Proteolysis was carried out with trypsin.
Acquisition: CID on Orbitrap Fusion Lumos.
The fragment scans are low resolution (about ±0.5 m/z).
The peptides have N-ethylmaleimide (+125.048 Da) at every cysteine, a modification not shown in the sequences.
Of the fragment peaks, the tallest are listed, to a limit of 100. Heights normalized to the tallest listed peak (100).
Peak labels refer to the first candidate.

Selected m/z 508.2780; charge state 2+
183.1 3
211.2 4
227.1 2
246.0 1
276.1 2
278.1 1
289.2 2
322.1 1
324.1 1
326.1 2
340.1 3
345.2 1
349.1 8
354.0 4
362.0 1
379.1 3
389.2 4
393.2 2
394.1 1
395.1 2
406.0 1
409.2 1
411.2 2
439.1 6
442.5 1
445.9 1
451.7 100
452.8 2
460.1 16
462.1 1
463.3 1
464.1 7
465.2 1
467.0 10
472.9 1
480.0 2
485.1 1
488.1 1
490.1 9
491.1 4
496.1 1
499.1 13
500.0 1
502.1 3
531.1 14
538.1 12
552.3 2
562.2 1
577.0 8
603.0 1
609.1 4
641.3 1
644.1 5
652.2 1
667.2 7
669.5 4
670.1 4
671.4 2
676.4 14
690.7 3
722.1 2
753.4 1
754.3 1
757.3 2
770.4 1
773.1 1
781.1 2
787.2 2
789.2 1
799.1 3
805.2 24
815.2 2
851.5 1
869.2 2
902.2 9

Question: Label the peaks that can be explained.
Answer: {"a2": 183.1, "b2": 211.2, "b3": 340.1, "y3": 349.1, "a4": 411.2, "b4": 439.1, "y8(2+)": 451.7, "y4": 464.1, "y4 isotope": 465.2, "precursor-18(2+)": 499.1, "b6": 667.2, "y6": 676.4, "y7": 805.2, "b8": 869.2, "y8": 902.2}

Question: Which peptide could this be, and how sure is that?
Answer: LPEVIDAMK [near certain, 99%]

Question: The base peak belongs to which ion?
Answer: The ion y8(2+) gives the peak at m/z 451.7; it corresponds to the last 8 residues (PEVIDAMK), charge 2+.